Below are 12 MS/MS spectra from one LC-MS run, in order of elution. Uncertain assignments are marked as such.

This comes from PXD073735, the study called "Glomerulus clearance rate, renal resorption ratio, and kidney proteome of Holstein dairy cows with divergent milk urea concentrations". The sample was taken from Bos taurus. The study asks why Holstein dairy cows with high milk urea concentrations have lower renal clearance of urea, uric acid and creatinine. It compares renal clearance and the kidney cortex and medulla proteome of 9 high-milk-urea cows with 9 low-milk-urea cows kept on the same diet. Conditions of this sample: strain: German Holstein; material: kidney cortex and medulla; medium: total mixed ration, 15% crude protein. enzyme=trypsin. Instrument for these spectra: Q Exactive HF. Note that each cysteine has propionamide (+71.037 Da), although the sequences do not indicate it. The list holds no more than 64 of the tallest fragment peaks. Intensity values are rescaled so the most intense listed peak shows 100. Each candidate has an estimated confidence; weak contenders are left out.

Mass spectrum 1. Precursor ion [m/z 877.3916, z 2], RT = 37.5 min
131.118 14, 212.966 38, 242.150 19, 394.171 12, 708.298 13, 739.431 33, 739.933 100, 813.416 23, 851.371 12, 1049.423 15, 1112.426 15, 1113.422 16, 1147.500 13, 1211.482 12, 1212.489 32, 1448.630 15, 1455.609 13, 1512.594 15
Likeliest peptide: IQGGSVVEM(ox)Q(deam)GDEMTR
Match confidence: good, 85%
Could also be: none found
Ions assigned: {"b(2)": 242.150, "y(6)": 708.298, "y(9)-CH4SO": 1049.423, "y(9)": 1113.422, "y(10)": 1212.489, "y(14)-CH4SO": 1448.630, "y(13)": 1455.609}

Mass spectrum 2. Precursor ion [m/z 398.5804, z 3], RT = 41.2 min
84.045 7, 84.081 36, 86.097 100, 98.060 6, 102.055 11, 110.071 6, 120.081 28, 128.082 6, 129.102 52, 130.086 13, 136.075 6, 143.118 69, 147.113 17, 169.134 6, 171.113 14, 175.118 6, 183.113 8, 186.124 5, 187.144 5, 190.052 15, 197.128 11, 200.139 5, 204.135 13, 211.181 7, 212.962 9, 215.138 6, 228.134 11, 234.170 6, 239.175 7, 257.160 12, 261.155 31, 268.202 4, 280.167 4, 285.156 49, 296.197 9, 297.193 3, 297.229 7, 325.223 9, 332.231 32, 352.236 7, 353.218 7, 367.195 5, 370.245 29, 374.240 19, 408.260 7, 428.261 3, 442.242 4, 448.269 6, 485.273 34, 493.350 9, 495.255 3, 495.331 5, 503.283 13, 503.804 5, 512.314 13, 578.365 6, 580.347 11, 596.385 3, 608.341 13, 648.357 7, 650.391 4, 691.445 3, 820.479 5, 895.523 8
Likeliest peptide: GIKPVT(-h2o)LELGGK
Match confidence: fair, 70%
Could also be: GIKPVTLE(-h2o)LGGK (speculative, 10%)
Localization is not certain.
Ions assigned (top candidate): {"imm(E-H2O)": 84.045, "imm(K-NH3)": 84.081, "imm(L/I)": 86.097, "imm(E)": 102.055, "y(1)-H2O": 129.102, "y(1)-NH3": 130.086, "a(2)": 143.118, "y(1)": 147.113, "int(PV-CO)": 169.134, "b(2)": 171.113, "int(VT(-h2o))": 183.113, "y(2)-H2O": 186.124, "int(PV)": 197.128, "y(2)": 204.135, "int(LGG)": 228.134, "y(3)": 261.155, "int(PVT(-h2o))": 280.167, "int(VT(-h2o)L)": 296.197, "int(KPV)": 325.223, "y(4)": 374.240, "int(KPVT(-h2o))": 408.260, "y(9)^2+": 448.269, "y(5)-H2O": 485.273, "b(5)": 495.331, "y(5)": 503.283, "y(10)-NH3^2+": 503.804, "y(10)^2+": 512.314, "b(6)": 578.365, "b(7)": 691.445, "y(9)": 895.523}

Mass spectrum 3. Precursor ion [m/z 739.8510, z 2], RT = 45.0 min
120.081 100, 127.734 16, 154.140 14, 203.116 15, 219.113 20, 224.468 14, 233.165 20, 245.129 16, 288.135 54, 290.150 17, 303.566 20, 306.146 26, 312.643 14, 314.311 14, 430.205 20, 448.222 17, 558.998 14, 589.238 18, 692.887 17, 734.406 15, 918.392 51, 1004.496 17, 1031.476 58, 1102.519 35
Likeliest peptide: GTFAALSELH(ox)CDK
Match confidence: speculative, 30%
Could also be: none found
Ions assigned: {"imm(F)": 120.081, "int(FA)": 219.113, "b(3)-H2O": 288.135, "int(FAA)": 290.150, "b(3)": 306.146, "b(5)-H2O": 430.205, "b(5)": 448.222, "y(4)": 589.238, "y(7)": 918.392, "y(8)": 1031.476, "y(9)": 1102.519}

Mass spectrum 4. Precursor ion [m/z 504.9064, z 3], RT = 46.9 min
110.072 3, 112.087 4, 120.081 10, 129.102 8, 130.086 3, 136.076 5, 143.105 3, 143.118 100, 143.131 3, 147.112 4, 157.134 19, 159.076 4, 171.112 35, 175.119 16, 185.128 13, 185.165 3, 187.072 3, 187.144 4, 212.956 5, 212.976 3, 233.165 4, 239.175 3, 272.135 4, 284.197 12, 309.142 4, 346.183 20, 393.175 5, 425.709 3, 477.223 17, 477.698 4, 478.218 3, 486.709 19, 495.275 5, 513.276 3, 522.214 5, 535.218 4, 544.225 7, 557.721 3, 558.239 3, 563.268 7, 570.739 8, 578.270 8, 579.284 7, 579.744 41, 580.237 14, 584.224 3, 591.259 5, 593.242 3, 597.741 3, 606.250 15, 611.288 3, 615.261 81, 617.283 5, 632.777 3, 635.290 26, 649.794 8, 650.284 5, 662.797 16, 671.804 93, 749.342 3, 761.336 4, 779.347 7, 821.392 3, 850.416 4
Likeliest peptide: GILAADESVGTMGNR, carrying a sodium ion in place of a proton (+21.982 Da) at an undetermined site
Match confidence: good, 90%
Could also be: none found
Ions assigned: {"imm(R-NH3)": 112.087, "a(2)": 143.118, "int(LA-CO)": 157.134, "int(GT)": 159.076, "b(2)": 171.112, "y(1)": 175.119, "int(LA)": 185.128, "int(AD)": 187.072, "y(2)-NH3": 272.135, "b(3)": 284.197, "y(6)-H2O^2+": 309.142, "y(3)": 346.183, "y(4)": 477.223, "y(9)^2+": 486.709, "y(10)-H2O^2+": 535.218, "y(10)^2+": 544.225, "y(11)-H2O^2+": 570.739, "y(5)": 578.270, "y(11)^2+": 579.744, "y(12)^2+": 615.261, "y(6)-H2O": 617.283, "y(6)": 635.290, "y(13)-H2O^2+": 662.797, "y(13)^2+": 671.804, "b(8)-H2O": 761.336, "b(8)": 779.347, "y(8)": 821.392}

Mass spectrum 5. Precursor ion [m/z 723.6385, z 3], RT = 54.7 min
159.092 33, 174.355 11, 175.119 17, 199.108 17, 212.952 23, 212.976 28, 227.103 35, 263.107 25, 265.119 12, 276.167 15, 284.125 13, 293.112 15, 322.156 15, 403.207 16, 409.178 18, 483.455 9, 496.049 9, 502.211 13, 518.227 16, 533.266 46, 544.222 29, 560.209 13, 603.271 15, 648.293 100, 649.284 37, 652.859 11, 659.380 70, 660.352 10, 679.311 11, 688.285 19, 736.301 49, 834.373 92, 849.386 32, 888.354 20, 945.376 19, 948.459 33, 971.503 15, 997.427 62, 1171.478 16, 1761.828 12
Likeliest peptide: APWM(ox)EQEGPEYWDEQTR as its M+1 isotope
Match confidence: fair, 80%
Could also be: APW(ox)MEQEGPEYWDEQTR as its M+1 isotope (speculative, 10%); APWM(ox)EQEGPEYWDQETR as its M+1 isotope (speculative, 10%)
Ions assigned (top candidate): {"imm(W)": 159.092, "y(1)": 175.119, "int(PE-CO)": 199.108, "int(PE)": 227.103, "int(EY-CO)": 265.119, "y(2)": 276.167, "int(EGP)": 284.125, "int(EY)": 293.112, "y(6)-NH3^2+": 409.178, "b(4)": 502.211, "y(4)": 533.266, "y(5)": 648.293, "y(6)": 834.373, "b(7)": 888.354, "b(8)": 945.376, "y(7)": 997.427, "b(10)": 1171.478}

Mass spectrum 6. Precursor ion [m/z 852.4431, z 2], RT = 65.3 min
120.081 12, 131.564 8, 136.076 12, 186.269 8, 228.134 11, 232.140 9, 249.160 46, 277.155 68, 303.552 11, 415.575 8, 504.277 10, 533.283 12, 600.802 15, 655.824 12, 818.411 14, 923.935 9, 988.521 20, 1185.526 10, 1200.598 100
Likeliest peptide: YIVQPDGLAVDW(ox)VGR
Match confidence: tentative, 40%
Could also be: none found
Ions assigned: {"imm(Y)": 136.076, "int(VQ)": 228.134, "y(2)": 232.140, "a(2)": 249.160, "b(2)": 277.155, "b(4)": 504.277, "y(4)": 533.283, "y(11)^2+": 600.802, "y(12)-H2O^2+": 655.824, "y(7)": 818.411, "y(9)": 988.521, "y(11)": 1200.598}

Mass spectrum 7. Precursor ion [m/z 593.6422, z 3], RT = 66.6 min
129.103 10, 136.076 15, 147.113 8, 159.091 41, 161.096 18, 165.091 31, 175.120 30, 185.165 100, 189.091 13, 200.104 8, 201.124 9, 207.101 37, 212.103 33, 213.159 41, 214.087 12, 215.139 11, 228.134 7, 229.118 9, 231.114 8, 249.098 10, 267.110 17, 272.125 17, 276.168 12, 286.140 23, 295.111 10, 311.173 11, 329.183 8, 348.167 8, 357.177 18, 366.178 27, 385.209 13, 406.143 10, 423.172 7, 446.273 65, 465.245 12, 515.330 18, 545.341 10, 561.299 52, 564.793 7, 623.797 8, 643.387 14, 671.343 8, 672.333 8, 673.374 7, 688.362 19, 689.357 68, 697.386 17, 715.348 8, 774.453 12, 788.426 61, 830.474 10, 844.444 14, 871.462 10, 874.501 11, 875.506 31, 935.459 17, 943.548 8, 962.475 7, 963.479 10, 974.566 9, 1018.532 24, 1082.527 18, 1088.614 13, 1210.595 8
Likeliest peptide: IVGDLAQFM(ox)VQN(deam)GLTR
Match confidence: firm, 99%
Could also be: none found
Ions assigned: {"y(1)": 175.120, "a(2)": 185.165, "int(AQ)": 200.104, "int(DL-CO)": 201.124, "b(2)": 213.159, "int(LT)": 215.139, "int(VQ)": 228.134, "int(DL)": 229.118, "int(VGD)": 272.125, "y(2)": 276.168, "int(GDL)": 286.140, "int(FM(ox))": 295.111, "int(GDLA)": 357.177, "b(4)": 385.209, "int(QFM(ox))": 423.172, "y(4)": 446.273, "y(5)": 561.299, "y(6)-H2O": 671.343, "y(6)-NH3": 672.333, "y(6)": 689.357, "b(7)": 697.386, "y(7)": 788.426, "b(8)": 844.444, "y(8)-CH4SO": 871.462, "y(8)": 935.459, "y(9)-CH4SO": 1018.532, "y(9)": 1082.527, "y(10)": 1210.595}

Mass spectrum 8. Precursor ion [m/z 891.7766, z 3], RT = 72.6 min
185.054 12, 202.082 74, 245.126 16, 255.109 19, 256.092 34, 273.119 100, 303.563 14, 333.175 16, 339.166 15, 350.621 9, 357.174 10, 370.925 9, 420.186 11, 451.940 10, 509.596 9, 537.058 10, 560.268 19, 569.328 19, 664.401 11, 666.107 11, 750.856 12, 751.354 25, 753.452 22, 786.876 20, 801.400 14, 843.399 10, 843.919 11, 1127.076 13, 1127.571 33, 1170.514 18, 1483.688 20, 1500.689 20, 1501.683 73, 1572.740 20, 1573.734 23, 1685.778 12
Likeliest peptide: NSAFPTGTIVLAPSGWTTHSISN(deam)GEK
Match confidence: fair, 80%
Could also be: none found
Ions assigned: {"b(2)-NH3": 185.054, "b(2)": 202.082, "a(3)": 245.126, "b(3)-H2O": 255.109, "b(3)-NH3": 256.092, "b(3)": 273.119, "y(3)": 333.175, "int(PTGT)": 357.174, "b(4)": 420.186, "int(PTGTIV)": 569.328, "y(14)^2+": 751.354, "y(15)^2+": 786.876, "y(16)^2+": 843.399, "y(22)^2+": 1127.571, "y(14)-H2O": 1483.688, "y(14)": 1501.683, "y(15)": 1572.740, "y(15) isotope": 1573.734}

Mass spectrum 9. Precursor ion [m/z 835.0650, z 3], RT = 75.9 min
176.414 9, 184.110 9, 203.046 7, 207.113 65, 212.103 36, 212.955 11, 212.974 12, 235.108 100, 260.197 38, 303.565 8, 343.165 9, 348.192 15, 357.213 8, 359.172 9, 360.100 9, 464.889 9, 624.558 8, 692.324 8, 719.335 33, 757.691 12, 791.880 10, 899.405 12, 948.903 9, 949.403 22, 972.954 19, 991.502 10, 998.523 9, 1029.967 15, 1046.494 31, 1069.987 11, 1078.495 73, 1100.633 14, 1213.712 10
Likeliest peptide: AYIPNFESGSNNPVM(ox)EINLDLK plus a sodium ion in place of a proton (+21.982 Da), site not determined
Match confidence: tentative, 40%
Could also be: none found
Ions assigned: {"int(PN-CO)": 184.110, "a(2)": 207.113, "int(PN)": 212.103, "b(2)": 235.108, "y(2)": 260.197, "b(3)": 348.192, "y(3)-H2O": 357.213, "int(PNF)": 359.172, "y(19)^3+": 719.335, "y(16)^2+": 899.405, "y(17)^2+": 972.954, "y(8)": 991.502, "y(18)^2+": 1029.967, "y(19)-CH4SO^2+": 1046.494, "y(19)-NH3^2+": 1069.987, "y(19)^2+": 1078.495}

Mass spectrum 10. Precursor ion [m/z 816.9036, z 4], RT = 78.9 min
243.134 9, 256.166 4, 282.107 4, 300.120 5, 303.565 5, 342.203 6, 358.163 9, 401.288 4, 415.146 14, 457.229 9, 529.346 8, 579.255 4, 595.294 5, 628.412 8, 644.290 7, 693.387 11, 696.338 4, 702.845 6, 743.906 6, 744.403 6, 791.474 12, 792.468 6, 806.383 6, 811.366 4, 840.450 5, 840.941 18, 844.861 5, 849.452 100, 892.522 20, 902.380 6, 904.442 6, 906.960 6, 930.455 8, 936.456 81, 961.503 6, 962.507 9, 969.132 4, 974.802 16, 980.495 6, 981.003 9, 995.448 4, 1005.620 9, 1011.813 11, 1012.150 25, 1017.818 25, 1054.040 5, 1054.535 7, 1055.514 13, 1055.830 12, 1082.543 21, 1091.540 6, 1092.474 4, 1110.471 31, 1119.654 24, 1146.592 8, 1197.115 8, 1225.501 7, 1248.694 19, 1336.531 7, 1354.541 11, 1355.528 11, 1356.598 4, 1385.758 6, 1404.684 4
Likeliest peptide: VLEDPSDDTKGFFDPNTHENLTYVQLLR as its M+1 isotope
Match confidence: firm, 99%
Could also be: none found
Ions assigned: {"int(LE)": 243.134, "int(DPS-H2O)": 282.107, "int(DPS)": 300.120, "b(3)": 342.203, "int(LED)": 358.163, "y(3)": 401.288, "int(DPSD)": 415.146, "b(4)": 457.229, "y(4)": 529.346, "int(PNTHE)": 579.255, "y(5)": 628.412, "b(12)-NH3^2+": 644.290, "y(11)^2+": 693.387, "y(12)^2+": 743.906, "y(12)^2+ isotope": 744.403, "y(6)": 791.474, "y(14)-H2O^2+": 840.450, "y(14)-NH3^2+": 840.941, "y(14)^2+": 849.452, "y(7)": 892.522, "y(15)^2+": 906.960, "y(24)^3+": 936.456, "y(25)^3+": 974.802, "y(16)^2+": 980.495, "y(16)^2+ isotope": 981.003, "y(8)": 1005.620, "y(26)^3+": 1017.818, "y(17)^2+": 1054.040, "y(17)^2+ isotope": 1054.535, "y(27)^3+": 1055.514, "y(18)^2+": 1082.543, "y(9)": 1119.654, "y(19)^2+": 1146.592, "y(20)^2+": 1197.115, "y(10)": 1248.694, "y(11)": 1385.758}

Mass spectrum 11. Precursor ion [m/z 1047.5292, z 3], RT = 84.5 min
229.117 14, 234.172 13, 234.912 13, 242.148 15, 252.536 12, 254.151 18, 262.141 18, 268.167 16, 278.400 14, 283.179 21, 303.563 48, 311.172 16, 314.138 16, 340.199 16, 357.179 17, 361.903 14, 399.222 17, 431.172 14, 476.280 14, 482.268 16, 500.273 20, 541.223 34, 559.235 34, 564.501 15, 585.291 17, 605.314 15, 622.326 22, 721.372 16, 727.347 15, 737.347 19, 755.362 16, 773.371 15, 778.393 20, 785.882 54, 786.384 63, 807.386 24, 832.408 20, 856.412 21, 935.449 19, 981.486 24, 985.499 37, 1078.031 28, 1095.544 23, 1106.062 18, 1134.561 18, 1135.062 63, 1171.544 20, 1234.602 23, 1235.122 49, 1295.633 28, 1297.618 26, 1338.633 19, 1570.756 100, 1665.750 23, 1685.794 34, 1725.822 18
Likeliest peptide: SVEDAGITVIGELGLDPGLDHMLAMETIDK as its M+1 isotope
Match confidence: good, 90%
Could also be: none found
Ions assigned: {"int(AGI)": 242.148, "y(2)": 262.141, "int(PGL)": 268.167, "int(DAGI)": 357.179, "int(VIGE)": 399.222, "b(4)": 431.172, "y(4)": 476.280, "b(6)-H2O": 541.223, "b(6)": 559.235, "y(5)": 605.314, "y(13)^2+": 737.347, "b(8)-H2O": 755.362, "b(8)": 773.371, "y(14)^2+": 785.882, "y(14)^2+ isotope": 786.384, "y(7)": 807.386, "y(20)^2+": 1078.031, "y(21)^2+": 1134.561, "y(21)^2+ isotope": 1135.062, "y(10)-NH3": 1171.544, "y(23)^2+": 1234.602, "y(14)": 1570.756, "y(15)": 1685.794}

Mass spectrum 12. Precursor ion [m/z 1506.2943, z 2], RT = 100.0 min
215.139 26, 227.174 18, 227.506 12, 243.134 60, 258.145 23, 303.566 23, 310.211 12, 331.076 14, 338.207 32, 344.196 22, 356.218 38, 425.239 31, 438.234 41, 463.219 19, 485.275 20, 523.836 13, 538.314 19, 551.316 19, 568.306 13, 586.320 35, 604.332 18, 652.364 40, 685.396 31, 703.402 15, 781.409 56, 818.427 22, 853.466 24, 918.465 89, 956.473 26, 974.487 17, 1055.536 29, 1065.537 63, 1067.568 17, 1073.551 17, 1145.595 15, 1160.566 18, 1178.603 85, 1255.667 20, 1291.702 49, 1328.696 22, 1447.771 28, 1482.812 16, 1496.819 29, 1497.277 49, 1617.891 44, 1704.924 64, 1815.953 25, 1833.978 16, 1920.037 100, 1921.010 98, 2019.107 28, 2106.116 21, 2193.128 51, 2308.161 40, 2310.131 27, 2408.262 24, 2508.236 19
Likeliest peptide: ELLFTVDSSVSQSIGGVILFHETLYQK as its M+1 isotope
Match confidence: firm, 99%
Could also be: none found
Ions assigned: {"a(2)": 215.139, "int(LL)": 227.174, "b(2)": 243.134, "y(2)-NH3": 258.145, "b(3)-H2O": 338.207, "b(3)": 356.218, "y(3)": 438.234, "int(FTVD)": 463.219, "b(4)-H2O": 485.275, "y(4)": 551.316, "b(5)-H2O": 586.320, "b(5)": 604.332, "y(5)": 652.364, "b(6)-H2O": 685.396, "b(6)": 703.402, "y(6)": 781.409, "b(7)": 818.427, "y(7)": 918.465, "b(9)-H2O": 974.487, "y(8)": 1065.537, "b(10)-H2O": 1073.551, "y(21)-H2O^2+": 1145.595, "b(11)-H2O": 1160.566, "b(11)": 1178.603, "y(10)": 1291.702, "y(12)": 1447.771, "prec-NH3^2+": 1497.277, "y(14)": 1617.891, "y(15)": 1704.924, "b(18)-NH3": 1815.953, "y(17)": 1920.037, "y(18)": 2019.107, "y(19)": 2106.116, "y(20)": 2193.128, "y(21)": 2308.161}